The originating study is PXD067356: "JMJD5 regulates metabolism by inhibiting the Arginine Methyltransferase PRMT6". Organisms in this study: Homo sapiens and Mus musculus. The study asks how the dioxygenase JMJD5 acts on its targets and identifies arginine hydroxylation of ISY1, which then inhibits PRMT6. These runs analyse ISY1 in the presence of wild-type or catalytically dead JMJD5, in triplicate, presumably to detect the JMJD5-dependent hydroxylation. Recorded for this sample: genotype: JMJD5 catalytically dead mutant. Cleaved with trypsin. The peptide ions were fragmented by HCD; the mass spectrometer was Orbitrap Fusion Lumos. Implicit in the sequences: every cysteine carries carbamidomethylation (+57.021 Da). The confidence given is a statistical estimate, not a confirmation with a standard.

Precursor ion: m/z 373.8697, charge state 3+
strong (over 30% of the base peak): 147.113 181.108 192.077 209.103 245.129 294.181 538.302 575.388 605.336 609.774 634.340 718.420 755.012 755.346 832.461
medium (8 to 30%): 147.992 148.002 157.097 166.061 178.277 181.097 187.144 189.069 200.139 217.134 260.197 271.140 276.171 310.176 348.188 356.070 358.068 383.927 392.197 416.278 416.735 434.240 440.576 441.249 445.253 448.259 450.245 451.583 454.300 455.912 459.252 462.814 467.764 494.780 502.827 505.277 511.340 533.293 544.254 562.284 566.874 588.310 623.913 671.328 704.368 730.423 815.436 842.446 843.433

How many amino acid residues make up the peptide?
Number of residues: 10.

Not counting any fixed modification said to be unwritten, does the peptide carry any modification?
Modifications to report: none.

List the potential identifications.
MGVNLTRSNK
P(correct): 99%

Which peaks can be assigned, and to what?
832.461 [y7] | 147.113 [y1] | 605.336 [y5] | 718.420 [y6] | 494.780 [y9++] | 416.735 [y7++] | 815.436 [y7-NH3] | 348.188 [y3] | 189.069 [b2] | 588.310 [y5-NH3]

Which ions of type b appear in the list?
b2.

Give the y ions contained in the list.
y1, y3, y5, y6, y7 and y9.